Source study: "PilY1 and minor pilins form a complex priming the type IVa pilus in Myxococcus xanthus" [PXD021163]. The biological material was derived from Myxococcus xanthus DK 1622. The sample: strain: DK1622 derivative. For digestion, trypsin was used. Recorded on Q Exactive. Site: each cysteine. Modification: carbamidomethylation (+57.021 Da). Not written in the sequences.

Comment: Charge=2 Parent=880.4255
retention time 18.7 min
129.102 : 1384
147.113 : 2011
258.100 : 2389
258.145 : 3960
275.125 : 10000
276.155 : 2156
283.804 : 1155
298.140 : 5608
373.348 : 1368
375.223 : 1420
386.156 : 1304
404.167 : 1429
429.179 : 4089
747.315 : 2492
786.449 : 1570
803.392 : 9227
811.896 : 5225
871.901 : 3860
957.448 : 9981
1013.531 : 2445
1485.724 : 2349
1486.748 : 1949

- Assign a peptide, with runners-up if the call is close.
  HHETNQPIPAEMVEK (confidence 99%)

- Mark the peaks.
  147.113 y1, 276.155 y2, 375.223 y3, 803.392 y7, 1013.531 y9, 1485.724 y13, 811.896 y14 2+, 275.125 b2, 404.167 b3, 747.315 b6, 957.448 b8, 129.102 y1-H2O, 258.145 y2-H2O, 386.156 b3-H2O, 298.140 internal PAE, 429.179 internal PAEM

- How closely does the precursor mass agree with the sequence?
  The theoretical m/z is 880.4252, which gives an error of +0.3 ppm.

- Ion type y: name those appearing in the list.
  y1, y2, y3, y7, y9, y13 and y14.

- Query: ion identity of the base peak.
  m/z 275.125 is identified as b2, representing the first 2 residues (HH), charge 1+.